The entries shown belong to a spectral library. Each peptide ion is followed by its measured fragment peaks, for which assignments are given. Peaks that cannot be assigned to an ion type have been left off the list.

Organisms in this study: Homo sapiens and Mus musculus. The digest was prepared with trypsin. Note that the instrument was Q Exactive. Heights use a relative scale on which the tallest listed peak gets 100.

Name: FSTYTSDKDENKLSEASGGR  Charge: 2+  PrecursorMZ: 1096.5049
175.119 15 y1
207.112 6 a2
265.117 6 int(TY)
289.161 14 y3
318.144 20 b3-H2O
336.153 7 b3
376.194 15 y4
447.230 25 y5
576.273 10 y6
600.262 5 b5
663.302 34 y7
695.852 9 y13^2
696.347 14 y13^2+i
776.387 28 y8
796.875 13 y15^2
847.397 16 y16^2
847.901 22 y16^2+i
904.489 10 y9
928.937 16 y17^2
979.451 19 y18^2
979.955 29 y18^2+i
1018.525 12 y10
1045.446 18 b9
1087.513 47 p-H2O^2
1088.004 100 p-NH3^2
1147.576 36 y11
1174.493 8 b10
1262.592 28 y12
1390.693 22 y13
1391.686 26 y13+i
1505.742 9 y14
1529.725 10 b13
1592.753 24 y15
1598.738 9 b14-H2O
1693.794 18 y16
Certainty: confident, 99%

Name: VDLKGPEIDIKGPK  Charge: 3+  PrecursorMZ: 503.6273
129.102 100 y1-H2O
130.086 11 y1-NH3
147.113 17 y1
187.107 14 a2
215.102 14 b2
244.165 6 y2
271.686 11 y5^2
301.186 19 y3
414.232 6 int(DLKG)
429.282 10 y4
527.300 13 y10^2
542.365 10 y5
591.347 24 y11^2
647.890 15 y12^2
657.392 22 y6
705.402 24 y13^2
739.399 9 b7
770.475 8 y7
996.570 9 y9
1053.592 25 y10
Certainty: confident, 99%

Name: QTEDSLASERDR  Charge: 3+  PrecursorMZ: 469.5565
101.071 18 a1
102.056 37 immonium E
112.087 7 immonium R-NH3
175.120 46 y1
212.102 10 b2-H2O
213.088 12 b2-NH3
331.664 9 y5^2
367.184 30 y6^2
423.724 13 y7^2
463.552 100 p-H2O^3
467.242 60 y8^2
515.749 8 y9-H2O^2
524.755 48 y9^2
580.270 27 y10-H2O^2
589.276 41 y10^2
639.801 22 y11^2
645.297 12 y5-NH3
716.335 10 y6-NH3
Certainty: confident, 99%

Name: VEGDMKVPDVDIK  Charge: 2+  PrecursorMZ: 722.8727
102.055 13 immonium E
129.102 100 y1-H2O
130.086 30 y1-NH3
147.113 71 y1
201.123 50 a2
229.118 37 b2
260.197 85 y2
302.098 10 int(EGD)
375.219 13 y3
401.166 21 b4
427.182 17 int(PDVD)
474.293 22 y4
540.264 10 int(PDVDI)
608.817 13 y11^2
609.320 16 y11^2+i
660.303 19 b6
686.372 72 y6
713.864 11 p-H2O^2
741.361 12 b7-H2O
759.369 47 b7
785.444 27 y7
913.539 14 y8
1044.583 9 y9
1185.545 19 b11
1216.629 10 y11
Certainty: confident, 99%